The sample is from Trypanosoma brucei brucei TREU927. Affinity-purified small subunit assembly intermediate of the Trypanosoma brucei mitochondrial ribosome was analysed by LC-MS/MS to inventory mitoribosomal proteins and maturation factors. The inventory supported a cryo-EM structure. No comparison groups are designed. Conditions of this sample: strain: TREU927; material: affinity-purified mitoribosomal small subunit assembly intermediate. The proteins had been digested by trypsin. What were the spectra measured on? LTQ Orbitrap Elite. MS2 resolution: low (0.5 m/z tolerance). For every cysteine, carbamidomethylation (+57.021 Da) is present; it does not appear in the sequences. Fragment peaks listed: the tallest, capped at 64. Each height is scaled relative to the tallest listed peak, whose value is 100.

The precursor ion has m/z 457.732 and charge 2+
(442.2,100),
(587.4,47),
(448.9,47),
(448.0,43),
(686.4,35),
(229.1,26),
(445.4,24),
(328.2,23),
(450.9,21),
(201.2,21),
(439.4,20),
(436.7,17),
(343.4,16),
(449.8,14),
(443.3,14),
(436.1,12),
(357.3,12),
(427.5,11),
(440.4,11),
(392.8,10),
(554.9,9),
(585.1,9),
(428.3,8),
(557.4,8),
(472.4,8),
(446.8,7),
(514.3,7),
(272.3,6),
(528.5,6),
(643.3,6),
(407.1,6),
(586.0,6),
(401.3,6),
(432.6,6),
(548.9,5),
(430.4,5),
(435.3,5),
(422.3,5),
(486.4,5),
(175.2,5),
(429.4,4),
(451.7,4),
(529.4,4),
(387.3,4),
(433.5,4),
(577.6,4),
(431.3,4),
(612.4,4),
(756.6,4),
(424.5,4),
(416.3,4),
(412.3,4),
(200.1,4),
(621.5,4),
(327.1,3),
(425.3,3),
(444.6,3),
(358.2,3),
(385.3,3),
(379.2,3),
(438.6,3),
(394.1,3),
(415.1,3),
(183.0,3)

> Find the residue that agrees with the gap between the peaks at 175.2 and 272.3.
Here the gap is 97.1, a match for proline (P) with its residue mass of 97.1.

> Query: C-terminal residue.
Arginine [R].

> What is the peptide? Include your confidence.
#1 DLVDAEPR, probability 99%

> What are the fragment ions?
y1 175.2; a2 201.2; b2 229.1; y2 272.3; b3 328.2; y3 401.3; b4 443.3; p-H2O^2+ 448.9; y4 472.4; b5 514.3; y5 587.4; b6 643.3; y6 686.4